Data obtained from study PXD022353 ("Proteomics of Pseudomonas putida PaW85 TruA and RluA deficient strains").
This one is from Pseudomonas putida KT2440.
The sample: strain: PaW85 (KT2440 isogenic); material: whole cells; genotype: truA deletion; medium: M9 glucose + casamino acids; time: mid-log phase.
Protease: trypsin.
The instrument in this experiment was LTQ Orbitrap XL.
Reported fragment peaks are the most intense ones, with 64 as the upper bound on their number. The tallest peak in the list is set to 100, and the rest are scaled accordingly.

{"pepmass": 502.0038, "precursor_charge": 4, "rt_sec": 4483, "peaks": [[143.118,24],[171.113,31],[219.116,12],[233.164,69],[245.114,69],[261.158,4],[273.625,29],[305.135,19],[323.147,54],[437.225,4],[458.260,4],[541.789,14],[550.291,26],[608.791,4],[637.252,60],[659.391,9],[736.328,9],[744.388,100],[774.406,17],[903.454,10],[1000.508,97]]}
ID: HANPC[+57.0215]GVAVVPEDEGGIRK (confidence 90%)
Cleavages seen: 7 of 18; Protein match: Bifunctional purine biosynthesis protein PurH (purH, Q88DK3); Species: Pseudomonas putida; Neutral mass: 2003.986 Da
Annotated peaks: 143.118 internal-VA-CO, 171.113 internal-VA, 305.135 b3-H2O, 323.147 b3, 550.291 y10 2+, 637.252 b6, 659.391 y6, 774.406 y7, 903.454 y8, 1000.508 y9